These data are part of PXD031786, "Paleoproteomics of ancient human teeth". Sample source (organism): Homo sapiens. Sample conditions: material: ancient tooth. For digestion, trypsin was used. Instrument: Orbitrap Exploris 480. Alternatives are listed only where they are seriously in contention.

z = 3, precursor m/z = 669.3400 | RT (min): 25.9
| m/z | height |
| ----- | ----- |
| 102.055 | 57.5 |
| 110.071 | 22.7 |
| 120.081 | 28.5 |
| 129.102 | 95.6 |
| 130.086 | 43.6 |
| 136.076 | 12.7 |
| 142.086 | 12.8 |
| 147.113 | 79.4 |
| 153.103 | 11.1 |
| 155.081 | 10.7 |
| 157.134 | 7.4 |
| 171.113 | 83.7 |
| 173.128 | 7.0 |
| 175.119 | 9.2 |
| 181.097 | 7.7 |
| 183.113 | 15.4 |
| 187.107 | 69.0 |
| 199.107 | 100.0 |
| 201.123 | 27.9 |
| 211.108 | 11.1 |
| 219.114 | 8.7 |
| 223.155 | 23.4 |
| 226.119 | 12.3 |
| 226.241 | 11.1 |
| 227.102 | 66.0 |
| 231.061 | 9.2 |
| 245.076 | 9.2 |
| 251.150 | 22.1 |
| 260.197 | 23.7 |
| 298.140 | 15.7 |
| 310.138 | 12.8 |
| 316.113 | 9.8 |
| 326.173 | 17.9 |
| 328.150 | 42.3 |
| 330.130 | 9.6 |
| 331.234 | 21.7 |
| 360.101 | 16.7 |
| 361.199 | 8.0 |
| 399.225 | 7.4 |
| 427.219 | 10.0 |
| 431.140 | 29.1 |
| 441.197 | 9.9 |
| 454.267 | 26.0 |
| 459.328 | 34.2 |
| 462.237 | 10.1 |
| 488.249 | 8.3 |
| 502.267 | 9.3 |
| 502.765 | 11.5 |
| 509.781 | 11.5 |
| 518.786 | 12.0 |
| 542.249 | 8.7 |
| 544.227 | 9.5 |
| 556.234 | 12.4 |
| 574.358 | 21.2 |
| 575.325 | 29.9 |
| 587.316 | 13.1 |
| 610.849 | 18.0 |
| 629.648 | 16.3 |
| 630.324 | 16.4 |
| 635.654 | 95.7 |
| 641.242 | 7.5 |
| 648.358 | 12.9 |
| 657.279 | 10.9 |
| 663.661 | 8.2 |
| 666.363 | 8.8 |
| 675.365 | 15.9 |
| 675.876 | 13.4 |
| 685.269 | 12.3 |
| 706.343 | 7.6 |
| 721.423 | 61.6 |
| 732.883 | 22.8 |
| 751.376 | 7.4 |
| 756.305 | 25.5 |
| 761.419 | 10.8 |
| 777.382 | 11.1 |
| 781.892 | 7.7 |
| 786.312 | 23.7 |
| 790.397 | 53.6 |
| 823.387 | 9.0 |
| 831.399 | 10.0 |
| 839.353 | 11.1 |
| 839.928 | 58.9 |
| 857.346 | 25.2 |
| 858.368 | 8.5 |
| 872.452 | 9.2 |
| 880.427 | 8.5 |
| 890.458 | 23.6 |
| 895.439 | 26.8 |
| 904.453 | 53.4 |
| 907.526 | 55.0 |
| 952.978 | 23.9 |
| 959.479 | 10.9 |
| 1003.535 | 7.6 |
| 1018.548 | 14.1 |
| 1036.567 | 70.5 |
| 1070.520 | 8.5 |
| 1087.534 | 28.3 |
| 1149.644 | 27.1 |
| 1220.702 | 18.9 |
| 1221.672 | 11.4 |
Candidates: {"TPEVDDEALEK[Carboxymethyl]FDKALK": "moderate, 75%"}
Observed mass: 2004.998 Da
Fragment ions: 102.055 immonium E, 120.081 immonium F, 129.102 y(1)-H2O, 130.086 y(1)-NH3, 147.113 y(1), 171.113 a(2), 181.097 b(2)-H2O, 199.107 b(2), 227.102 int(PE), 231.061 int(DD), 245.076 int(DE), 260.197 y(2), 310.138 b(3)-H2O, 316.113 int(DEA), 326.173 int(PEV), 328.150 b(3), 330.130 int(VDD), 331.234 y(3), 360.101 int(DDE), 399.225 a(4), 427.219 b(4), 431.140 int(DDEA), 441.197 int(PEVD), 454.267 y(7)^2, 459.328 y(4), 462.237 int(FDKA), 509.781 y(8)-H2O^2, 518.786 y(8)^2, 542.249 b(5), 574.358 y(5), 575.325 y(9)^2, 610.849 y(10)^2, 635.654 y(16)^3, 657.279 b(6), 663.661 parent-NH3^3, 666.363 y(11)-H2O^2, 675.365 y(11)^2, 685.269 int(PEVDDE), 721.423 y(6), 732.883 y(12)^2, 781.892 y(13)-NH3^2, 786.312 b(7), 790.397 y(13)^2, 839.928 y(14)^2, 857.346 b(8), 895.439 y(15)-H2O^2, 904.453 y(15)^2, 907.526 y(7), 952.978 y(16)^2, 1018.548 y(8)-H2O, 1036.567 y(8), 1149.644 y(9), 1220.702 y(10)